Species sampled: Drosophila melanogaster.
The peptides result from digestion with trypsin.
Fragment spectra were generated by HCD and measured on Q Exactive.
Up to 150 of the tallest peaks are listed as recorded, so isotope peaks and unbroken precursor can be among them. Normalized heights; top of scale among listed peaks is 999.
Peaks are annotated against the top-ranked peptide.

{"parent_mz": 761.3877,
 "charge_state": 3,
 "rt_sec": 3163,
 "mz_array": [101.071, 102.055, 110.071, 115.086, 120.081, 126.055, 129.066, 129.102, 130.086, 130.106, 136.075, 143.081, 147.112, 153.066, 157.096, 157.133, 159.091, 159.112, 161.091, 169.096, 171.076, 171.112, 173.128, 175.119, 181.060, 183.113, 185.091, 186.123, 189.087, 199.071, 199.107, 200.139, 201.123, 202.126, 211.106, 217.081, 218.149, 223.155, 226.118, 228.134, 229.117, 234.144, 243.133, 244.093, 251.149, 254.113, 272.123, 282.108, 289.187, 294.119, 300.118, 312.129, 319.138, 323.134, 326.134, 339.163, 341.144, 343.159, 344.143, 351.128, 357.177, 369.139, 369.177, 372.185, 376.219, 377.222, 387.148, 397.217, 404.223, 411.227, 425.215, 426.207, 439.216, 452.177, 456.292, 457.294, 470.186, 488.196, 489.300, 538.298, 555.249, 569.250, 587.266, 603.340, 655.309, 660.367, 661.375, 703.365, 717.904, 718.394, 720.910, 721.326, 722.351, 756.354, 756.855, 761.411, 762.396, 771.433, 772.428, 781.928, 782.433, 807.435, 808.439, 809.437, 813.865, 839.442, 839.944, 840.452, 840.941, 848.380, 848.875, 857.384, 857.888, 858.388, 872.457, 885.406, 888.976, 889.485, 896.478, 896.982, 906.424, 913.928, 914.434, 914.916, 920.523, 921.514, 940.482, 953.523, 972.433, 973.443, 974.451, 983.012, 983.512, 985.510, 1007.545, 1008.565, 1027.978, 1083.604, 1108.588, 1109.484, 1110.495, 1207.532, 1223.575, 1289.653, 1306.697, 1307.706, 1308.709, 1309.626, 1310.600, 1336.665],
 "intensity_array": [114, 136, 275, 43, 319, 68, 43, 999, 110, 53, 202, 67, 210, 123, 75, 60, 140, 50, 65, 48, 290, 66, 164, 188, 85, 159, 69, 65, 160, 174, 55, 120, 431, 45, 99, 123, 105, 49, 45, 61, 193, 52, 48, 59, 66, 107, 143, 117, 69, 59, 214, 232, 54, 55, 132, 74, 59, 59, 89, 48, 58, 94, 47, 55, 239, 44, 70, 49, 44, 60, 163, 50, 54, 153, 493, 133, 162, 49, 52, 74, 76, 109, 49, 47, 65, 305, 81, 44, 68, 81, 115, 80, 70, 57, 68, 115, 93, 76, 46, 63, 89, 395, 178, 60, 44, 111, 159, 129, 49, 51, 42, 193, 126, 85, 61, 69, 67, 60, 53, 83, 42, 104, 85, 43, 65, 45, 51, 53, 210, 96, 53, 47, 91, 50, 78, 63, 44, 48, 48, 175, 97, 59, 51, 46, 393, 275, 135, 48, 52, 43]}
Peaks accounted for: y1 +K 147.112; y2 +A 218.149; y3 +A 289.187; y4 +S 376.219; y5 +I 489.300; y6 +N 603.340; y7 +G 660.367; y8 +F 807.435; y8²⁺ 404.223; y9 +I 920.523; y10 +S 1007.545; y11 +T 1108.588; y13 +PT 1306.697; y14²⁺ +K 717.904; y16²⁺ +GA 781.928; y17²⁺ +D 839.442; y18²⁺ +V 888.976; y20²⁺ +ST 983.012; b2 +ES 217.081; y1-H2O 129.102; y1-NH3 130.086; y2-H2O 200.139; y2-NH3 201.123; b2-H2O 199.071; b3-H2O 300.118; b4-H2O 387.148; b5-H2O 488.196; b6-H2O 587.266; a1 102.055; a2 189.087; internal-DGA 244.093; internal-VDG 272.123; internal-FGN 319.138; internal-VDGA 343.159; internal-DGAK 372.185; immonium F 120.081; y1-H2O iso1 130.106; y2-NH3 iso1 202.126; y4 iso1 377.222; y7 iso1 661.375; y16²⁺ iso1 782.433; y8 iso1 808.439; y8 iso2 809.437; y17²⁺ iso1 839.944; y17²⁺ iso2 840.452; y18²⁺ iso1 889.485; y20²⁺ iso1 983.512; y13 iso1 1307.706; y13 iso2 1308.709
Best candidate: ESTSTVDGAKPTTSIFGNISAAK, 99%
Elemental formula: C97H160N26O37; Calculated monoisotopic mass: 2281.1438 Da; Intensity explained: 44%; Bonds covered: 18 of 22; Protein match: Nuclear pore complex protein Nup50 (Nup50, Q7K0D8)